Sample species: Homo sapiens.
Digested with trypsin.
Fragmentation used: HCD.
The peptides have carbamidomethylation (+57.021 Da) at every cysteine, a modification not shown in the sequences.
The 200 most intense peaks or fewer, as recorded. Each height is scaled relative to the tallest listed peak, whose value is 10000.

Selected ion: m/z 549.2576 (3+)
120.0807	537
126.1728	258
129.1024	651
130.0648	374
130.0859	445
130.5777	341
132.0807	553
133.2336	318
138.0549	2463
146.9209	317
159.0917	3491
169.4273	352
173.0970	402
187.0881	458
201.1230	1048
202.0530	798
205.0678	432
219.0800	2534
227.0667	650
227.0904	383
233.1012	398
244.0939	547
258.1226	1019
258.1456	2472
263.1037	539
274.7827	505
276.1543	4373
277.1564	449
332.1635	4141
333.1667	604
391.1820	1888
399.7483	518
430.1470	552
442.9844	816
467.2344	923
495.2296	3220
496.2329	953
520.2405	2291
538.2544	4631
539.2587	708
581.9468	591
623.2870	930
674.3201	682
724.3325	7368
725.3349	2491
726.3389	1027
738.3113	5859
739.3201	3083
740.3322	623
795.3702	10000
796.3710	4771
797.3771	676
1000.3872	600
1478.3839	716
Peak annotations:
120.0807	imm F
129.1024	y1-H2O
130.0859	y1-NH3
159.0917	imm W
187.0881	y3-H2O²⁺
219.0800	b2
244.0939	internal QD
258.1226	internal AW
258.1456	y2-H2O
263.1037	internal FD
276.1543	y2
277.1564	internal LY
332.1635	b3
333.1667	b3 13C
391.1820	y3
467.2344	a4
495.2296	b4
496.2329	b4 13C
520.2405	y4-H2O
538.2544	y4
539.2587	y4 13C
623.2870	b5
674.3201	b6-CH4SO
724.3325	y5
725.3349	y5 13C
726.3389	y5 13C2
738.3113	b6
739.3201	b6 13C
795.3702	y6
796.3710	y6 13C
797.3771	y6 13C2
Call: AM(ox)LYQDIAWFDEK (0.99)
Formula: C76H108N16O23S; Theoretical neutral mass: 1644.7494 Da; Share of listed intensity explained: 84%; Cleavages seen: 10 of 12; Source protein: ATP-binding cassette sub-family B member 5 (ABCB5, Q2M3G0); Position in protein: 775-787; Organism: Homo sapiens; Precursor neutral mass: 1644.751 Da; Residues whose order the peaks leave open: A1-M2, E12-K13